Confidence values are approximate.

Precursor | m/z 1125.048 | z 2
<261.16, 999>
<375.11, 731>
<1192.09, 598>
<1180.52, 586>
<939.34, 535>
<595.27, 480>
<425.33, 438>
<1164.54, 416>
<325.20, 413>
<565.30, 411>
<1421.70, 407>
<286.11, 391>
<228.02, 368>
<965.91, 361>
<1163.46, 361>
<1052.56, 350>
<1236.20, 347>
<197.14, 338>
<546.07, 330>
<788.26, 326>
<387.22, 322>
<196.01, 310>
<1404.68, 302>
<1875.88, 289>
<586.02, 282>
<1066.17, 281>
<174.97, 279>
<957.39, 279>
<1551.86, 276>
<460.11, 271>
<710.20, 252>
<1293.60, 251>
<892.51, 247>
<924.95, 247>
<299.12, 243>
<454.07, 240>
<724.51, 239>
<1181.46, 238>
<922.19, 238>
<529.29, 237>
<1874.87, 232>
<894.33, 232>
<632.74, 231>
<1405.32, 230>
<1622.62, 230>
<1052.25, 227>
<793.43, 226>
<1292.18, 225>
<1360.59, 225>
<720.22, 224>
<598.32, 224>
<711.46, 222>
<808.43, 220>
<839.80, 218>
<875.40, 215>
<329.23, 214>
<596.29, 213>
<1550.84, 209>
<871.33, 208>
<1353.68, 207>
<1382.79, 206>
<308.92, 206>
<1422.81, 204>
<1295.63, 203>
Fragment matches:
| m/z | ion |
|---|---|
| 174.97 | y1 |
| 261.16 | b2 |
| 286.11 | y2-17 |
| 375.11 | b3 |
| 454.07 | b4-18 |
| 595.27 | y4 |
| 596.29 | y4 isotope |
| 711.46 | y11^2 |
| 939.34 | y7 |
| 1052.56 | y8 |
| 1163.46 | y9-17 |
| 1180.52 | y9 |
| 1181.46 | y9 isotope |
| 1293.60 | y10 |
| 1404.68 | y11-17 |
| 1421.70 | y11 |
| 1422.81 | y11 isotope |
| 1550.84 | y12 |
| 1874.87 | y15 |
| 1875.88 | y15 isotope |
Potential peptides:
1. M[Oxidation]LNPNLEQIQLNTEEYQR	0.99
Modifications: oxidation on M1
Calculated mass: 2248.0794 Da
Matched intensity: 38%
Cleavages seen: 10 of 17
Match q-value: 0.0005
Precursor neutral mass: 2248.081 Da

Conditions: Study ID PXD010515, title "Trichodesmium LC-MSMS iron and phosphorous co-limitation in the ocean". Sample from Trichodesmium erythraeum IMS101. Conditions of this sample: strain: IMS101. Digestion protease: trypsin. Spectra were acquired on Orbitrap Fusion. Fragment tolerance: 0.5 m/z.